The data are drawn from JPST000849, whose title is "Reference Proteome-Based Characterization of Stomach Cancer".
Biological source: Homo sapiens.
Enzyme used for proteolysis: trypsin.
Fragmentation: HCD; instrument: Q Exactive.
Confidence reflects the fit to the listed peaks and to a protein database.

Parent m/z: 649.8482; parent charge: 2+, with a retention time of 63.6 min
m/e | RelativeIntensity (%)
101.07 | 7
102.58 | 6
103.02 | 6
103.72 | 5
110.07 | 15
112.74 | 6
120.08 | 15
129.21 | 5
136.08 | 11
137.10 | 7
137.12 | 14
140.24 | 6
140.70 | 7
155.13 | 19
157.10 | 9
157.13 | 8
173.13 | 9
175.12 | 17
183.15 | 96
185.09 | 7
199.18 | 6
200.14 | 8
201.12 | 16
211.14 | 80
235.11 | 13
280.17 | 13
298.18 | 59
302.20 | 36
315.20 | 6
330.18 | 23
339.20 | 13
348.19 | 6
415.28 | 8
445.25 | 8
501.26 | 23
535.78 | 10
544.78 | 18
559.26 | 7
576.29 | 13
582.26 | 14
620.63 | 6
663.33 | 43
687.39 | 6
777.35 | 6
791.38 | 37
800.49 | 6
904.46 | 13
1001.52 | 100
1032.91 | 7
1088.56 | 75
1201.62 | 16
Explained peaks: 101.07 -> immonium Q | 157.10 -> internal-SP-CO | 173.13 -> internal-LS-CO | 175.12 -> y1 | 183.15 -> a2 | 185.09 -> internal-SP | 201.12 -> internal-LS | 211.14 -> b2 | 280.17 -> b3-H2O | 298.18 -> b3 | 339.20 -> internal-PLQ | 445.25 -> y4 | 501.26 -> y9++ | 535.78 -> y10-H2O++ | 544.78 -> y10++ | 559.26 -> y5-NH3 | 576.29 -> y5 | 663.33 -> y6 | 791.38 -> y7 | 904.46 -> y8 | 1001.52 -> y9 | 1088.56 -> y10 | 1201.62 -> y11
Peptide call: PLSPLQSMAAQR, near certain
Mods: none; Monoisotopic mass: 1297.6813 Da; Matched intensity: 71%; Bond coverage: 9 of 11; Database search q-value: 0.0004; Protein match: Poly(U)-binding-splicing factor PUF60 (PUF60, Q9UHX1); Peptide ends: one end was not made by the enzyme